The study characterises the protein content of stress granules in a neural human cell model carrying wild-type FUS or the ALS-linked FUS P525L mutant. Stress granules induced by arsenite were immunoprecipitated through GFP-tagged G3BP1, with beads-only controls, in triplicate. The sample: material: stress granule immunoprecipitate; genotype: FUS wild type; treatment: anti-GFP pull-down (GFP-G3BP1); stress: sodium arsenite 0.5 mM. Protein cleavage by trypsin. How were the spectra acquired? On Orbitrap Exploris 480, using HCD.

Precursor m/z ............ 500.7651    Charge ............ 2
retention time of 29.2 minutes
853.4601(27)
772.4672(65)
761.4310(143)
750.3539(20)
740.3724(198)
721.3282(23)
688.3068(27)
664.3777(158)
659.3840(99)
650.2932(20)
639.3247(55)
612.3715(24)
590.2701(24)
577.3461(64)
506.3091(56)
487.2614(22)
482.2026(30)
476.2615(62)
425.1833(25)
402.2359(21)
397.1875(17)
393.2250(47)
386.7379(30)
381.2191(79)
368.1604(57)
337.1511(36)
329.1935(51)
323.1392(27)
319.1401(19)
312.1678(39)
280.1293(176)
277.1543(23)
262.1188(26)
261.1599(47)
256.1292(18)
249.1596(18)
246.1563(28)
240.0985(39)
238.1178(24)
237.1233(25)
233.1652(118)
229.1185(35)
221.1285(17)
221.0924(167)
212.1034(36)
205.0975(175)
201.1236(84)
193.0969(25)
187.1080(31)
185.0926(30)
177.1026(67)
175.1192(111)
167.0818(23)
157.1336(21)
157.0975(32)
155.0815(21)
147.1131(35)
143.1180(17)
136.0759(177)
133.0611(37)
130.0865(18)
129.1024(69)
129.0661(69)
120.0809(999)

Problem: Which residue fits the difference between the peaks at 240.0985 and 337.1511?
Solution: Between the peaks lies a gap of 97.0526, matching proline (P), for which the residue mass is 97.0528.

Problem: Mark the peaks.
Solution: 175.1192 y1; 246.1563 y2; 393.2250 y3; 506.3091 y4; 577.3461 y5; 664.3777 y6; 761.4310 y7; 381.2191 y7++; 240.0985 b2; 337.1511 b3; 319.1401 b3-H2O; 212.1034 a2; 157.0975 int(PS-CO); 167.0818 int(PS-H2O); 185.0926 int(PS); 233.1652 int(LF-CO); 238.1178 int(PSA-H2O); 256.1292 int(PSA); 261.1599 int(LF); 120.0809 imm. F

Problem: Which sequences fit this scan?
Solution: (-17.03)-QQPSALFAR
Match confidence: 0.99

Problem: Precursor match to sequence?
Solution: From the calculated m/z, 500.7642, an error of +1.9 ppm follows.

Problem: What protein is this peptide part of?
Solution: Centriole, cilia and spindle-associated protein (CCSAP, Q6IQ19), residues 153 to 161.

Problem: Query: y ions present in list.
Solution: y1, y2, y3, y4, y5, y6 and y7.